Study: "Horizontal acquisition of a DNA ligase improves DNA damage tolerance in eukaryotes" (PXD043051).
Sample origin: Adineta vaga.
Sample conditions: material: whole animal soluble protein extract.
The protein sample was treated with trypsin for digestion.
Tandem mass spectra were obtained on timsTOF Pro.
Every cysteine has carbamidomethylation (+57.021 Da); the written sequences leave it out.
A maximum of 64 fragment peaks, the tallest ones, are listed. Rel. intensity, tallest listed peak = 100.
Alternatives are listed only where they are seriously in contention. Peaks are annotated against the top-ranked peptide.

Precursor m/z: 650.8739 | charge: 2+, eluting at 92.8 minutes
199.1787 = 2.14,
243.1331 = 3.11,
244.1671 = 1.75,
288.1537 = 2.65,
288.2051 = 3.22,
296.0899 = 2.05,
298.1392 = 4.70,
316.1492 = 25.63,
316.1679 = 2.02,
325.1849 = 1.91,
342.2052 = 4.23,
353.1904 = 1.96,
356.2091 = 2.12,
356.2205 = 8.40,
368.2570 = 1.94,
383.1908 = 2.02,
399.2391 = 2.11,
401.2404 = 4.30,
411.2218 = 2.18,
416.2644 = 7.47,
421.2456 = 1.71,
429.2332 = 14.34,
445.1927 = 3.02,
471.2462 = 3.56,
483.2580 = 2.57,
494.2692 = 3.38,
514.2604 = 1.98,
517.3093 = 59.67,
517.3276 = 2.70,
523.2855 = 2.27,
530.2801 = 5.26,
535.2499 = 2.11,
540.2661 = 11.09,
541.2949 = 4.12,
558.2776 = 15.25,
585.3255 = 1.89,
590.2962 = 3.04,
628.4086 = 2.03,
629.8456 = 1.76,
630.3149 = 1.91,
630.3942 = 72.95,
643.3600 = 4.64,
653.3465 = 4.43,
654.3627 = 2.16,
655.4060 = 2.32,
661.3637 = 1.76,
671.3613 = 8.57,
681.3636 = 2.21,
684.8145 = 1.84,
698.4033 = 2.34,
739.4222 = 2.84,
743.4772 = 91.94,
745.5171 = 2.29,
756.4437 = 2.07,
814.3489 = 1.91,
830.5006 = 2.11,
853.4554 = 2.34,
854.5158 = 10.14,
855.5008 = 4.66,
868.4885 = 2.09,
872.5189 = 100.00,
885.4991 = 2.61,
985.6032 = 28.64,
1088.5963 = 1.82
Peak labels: 243.1331: internal LE | 288.1537: a3 | 288.2051: y2 | 298.1392: b3-H2O | 316.1492: b3 | 342.2052: internal DLL | 356.2205: internal LLE | 399.2391: y3-NH3 | 401.2404: a4 | 411.2218: b4-H2O | 416.2644: y3 | 429.2332: b4 | 471.2462: internal DLLE | 517.3093: y4 | 530.2801: a5 | 540.2661: b5-H2O | 558.2776: b5 | 630.3942: y5 | 653.3465: b6-H2O | 671.3613: b6 | 743.4772: y6 | 854.5158: y7-H2O | 855.5008: y7-NH3 | 872.5189: y7 | 885.4991: b8 | 985.6032: y8
ID: SDLLELLTQIR, almost certain, 99%
Modifications: none | Chemical formula: C57H101N15O19 | Theoretical neutral mass: 1299.7398 Da | Mass error: -5.0 ppm | Share of listed intensity explained: 85% | Cleavages seen: 7 of 10 | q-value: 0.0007 | Precursor neutral mass: 1299.733 Da | Residues the ladder does not order: S1-L3, I10-R11